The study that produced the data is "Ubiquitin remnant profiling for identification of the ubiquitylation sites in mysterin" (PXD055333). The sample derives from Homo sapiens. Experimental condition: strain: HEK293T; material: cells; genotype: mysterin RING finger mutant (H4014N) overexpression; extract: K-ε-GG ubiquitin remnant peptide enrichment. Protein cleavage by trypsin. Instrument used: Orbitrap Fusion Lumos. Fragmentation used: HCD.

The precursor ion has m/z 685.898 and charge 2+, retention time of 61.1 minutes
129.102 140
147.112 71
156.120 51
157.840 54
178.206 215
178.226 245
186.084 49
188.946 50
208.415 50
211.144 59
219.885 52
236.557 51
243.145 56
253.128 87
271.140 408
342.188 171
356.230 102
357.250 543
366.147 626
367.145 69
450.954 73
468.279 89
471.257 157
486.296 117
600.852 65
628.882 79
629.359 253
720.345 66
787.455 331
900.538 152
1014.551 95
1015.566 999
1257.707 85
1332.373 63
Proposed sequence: IK(gg)DLSTIEPLK
Posterior probability: 50%
Alternative assignments: LK(gg)DISTLEPLK (prob. 50%)
The sequence fits with Ile and with Leu.
Identified fragments (best match): 147.112 is y1 | 357.250 is y3 | 486.296 is y4 | 787.455 is y7 | 900.538 is y8 | 1015.566 is y9 | 1257.707 is y10 | 629.359 is y10++ | 356.230 is b2 | 471.257 is b3 | 1014.551 is b8 | 129.102 is y1-H2O | 468.279 is y4-H2O | 211.144 is int(PL)